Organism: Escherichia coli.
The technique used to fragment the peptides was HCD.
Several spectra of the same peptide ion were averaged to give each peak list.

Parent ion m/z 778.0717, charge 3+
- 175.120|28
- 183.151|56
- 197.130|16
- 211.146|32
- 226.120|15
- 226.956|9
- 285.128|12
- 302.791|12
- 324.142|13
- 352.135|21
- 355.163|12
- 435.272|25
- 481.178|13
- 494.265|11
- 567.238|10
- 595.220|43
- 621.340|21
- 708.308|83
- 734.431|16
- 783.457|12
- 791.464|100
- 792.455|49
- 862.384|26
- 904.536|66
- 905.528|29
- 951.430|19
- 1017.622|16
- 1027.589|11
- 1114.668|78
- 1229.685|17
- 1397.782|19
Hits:
1. M(+57.02)FENITAAPADPILGLADLFR | 0.60
2. (+57.02)-MFENITAAPADPILGLADLFR | 0.30
3. MFE(+57.02)NITAAPADPILGLADLFR | 0.05
Too few site-determining ions to place the modification firmly.
Protein match: Aspartate aminotransferase (aspC, P00509)
Location: 1-21
Organism: Escherichia coli
Fragment matches for the leading candidate: 175.120: y1; 183.151: internal-PI-CO; 211.146: internal-PI; 355.163: internal-APAD; 435.272: y3; 494.265: internal-PADPI; 621.340: y5; 734.431: y6; 791.464: y7; 792.455: y7 isotope; 904.536: y8; 905.528: y8 isotope; 1017.622: y9; 1114.668: y10; 1229.685: y11; 1397.782: y13